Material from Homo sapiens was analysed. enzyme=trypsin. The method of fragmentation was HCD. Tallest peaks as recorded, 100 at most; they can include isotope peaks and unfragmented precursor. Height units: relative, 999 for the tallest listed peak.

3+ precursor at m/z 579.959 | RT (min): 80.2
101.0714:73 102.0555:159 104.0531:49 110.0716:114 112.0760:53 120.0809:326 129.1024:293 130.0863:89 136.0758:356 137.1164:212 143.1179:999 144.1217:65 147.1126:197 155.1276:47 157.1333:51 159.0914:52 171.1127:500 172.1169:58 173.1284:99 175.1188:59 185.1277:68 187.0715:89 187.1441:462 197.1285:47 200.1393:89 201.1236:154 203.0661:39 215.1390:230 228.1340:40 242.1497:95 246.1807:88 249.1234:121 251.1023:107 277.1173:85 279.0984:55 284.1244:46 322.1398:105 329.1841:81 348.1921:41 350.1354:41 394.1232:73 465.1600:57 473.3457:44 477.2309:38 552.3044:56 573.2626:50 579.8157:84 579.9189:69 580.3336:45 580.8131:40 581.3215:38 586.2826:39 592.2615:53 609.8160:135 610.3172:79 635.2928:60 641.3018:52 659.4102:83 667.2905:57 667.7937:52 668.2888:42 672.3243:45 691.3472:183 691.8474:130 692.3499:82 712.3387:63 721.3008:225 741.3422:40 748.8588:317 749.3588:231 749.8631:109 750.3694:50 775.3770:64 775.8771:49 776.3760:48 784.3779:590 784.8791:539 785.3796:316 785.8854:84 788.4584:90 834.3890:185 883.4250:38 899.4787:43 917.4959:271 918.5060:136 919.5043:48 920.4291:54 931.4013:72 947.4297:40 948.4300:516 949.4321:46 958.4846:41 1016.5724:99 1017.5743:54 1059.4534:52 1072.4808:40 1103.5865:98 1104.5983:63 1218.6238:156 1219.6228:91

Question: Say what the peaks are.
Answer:
* 102.0555 = immonium E
* 129.1024 = y1-H2O
* 130.0863 = y1-NH3
* 136.0758 = immonium Y
* 143.1179 = a2
* 144.1217 = a2 iso1
* 147.1126 = y1
* 171.1127 = b2
* 172.1169 = b2 iso1
* 173.1284 = y3++
* 187.0715 = internal AN(deam)
* 203.0661 = internal DS
* 242.1497 = b3
* 246.1807 = y2
* 251.1023 = internal N(deam)Y-CO
* 279.0984 = internal N(deam)Y
* 350.1354 = internal AN(deam)Y
* 394.1232 = internal N(deam)YD
* 465.1600 = internal AN(deam)YD
* 473.3457 = y4
* 552.3044 = y10++
* 609.8160 = y11++
* 610.3172 = y11++ iso1
* 659.4102 = y6
* 691.3472 = y12++
* 691.8474 = y12++ iso1
* 692.3499 = y12++ iso2
* 748.8588 = y13++
* 749.3588 = y13++ iso1
* 749.8631 = y13++ iso2
* 750.3694 = y13++ iso3
* 775.3770 = y14-H2O++
* 775.8771 = y14-H2O++ iso1
* 776.3760 = y14-H2O++ iso2
* 784.3779 = y14++
* 784.8791 = y14++ iso1
* 785.3796 = y14++ iso2
* 785.8854 = y14++ iso3
* 788.4584 = y7
* 899.4787 = y8-H2O
* 917.4959 = y8
* 918.5060 = y8 iso1
* 919.5043 = y8 iso2
* 1016.5724 = y9
* 1017.5743 = y9 iso1
* 1103.5865 = y10
* 1104.5983 = y10 iso1
* 1218.6238 = y11
* 1219.6228 = y11 iso1

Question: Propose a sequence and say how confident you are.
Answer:
1. AVAN(deam)YDSVEEGEKVVK: firm

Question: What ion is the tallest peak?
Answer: Assignment for m/z 143.1179: a2, i.e. the first 2 residues (AV), charge 1+, minus CO.

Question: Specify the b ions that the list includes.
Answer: b2 and b3.

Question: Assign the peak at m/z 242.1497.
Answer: What appears at m/z 242.1497 is b3, namely the first 3 residues (AVA), charge 1+.

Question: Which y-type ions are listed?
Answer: y1, y2, y3, y4, y6, y7, y8, y9, y10, y11, y12, y13 and y14.